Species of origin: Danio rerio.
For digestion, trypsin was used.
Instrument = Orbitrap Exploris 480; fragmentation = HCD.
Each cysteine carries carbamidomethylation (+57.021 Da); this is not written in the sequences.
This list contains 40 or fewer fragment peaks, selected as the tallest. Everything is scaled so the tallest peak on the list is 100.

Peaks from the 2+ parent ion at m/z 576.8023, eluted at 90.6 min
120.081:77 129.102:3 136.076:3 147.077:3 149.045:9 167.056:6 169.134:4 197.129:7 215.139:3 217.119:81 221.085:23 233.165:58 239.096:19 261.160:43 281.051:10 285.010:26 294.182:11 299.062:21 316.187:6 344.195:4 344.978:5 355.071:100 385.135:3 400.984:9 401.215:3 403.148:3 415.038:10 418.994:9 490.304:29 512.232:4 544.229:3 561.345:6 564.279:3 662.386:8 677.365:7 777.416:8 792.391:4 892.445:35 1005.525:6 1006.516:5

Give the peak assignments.
294.182 [y2], 490.304 [y4], 561.345 [y5], 662.386 [y6], 777.416 [y7], 892.445 [y8], 1005.525 [y9], 261.160 [b2], 129.102 [y1-H2O], 233.165 [a2], 169.134 [PV-CO internal], 197.129 [PV internal], 344.195 [PVF internal], 403.148 [DDTA internal], 120.081 [F immonium]

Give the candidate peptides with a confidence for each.
FLDDTAPVFK, probability 0.99

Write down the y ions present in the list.
y2, y4, y5, y6, y7, y8 and y9.

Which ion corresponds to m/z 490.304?
For m/z 490.304, the assignment is y4: the last 4 residues (PVFK), charge 1+.

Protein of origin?
Endonuclease domain-containing 1 protein precursor (fd46g04, A0AB13AB15), residues 28 to 37.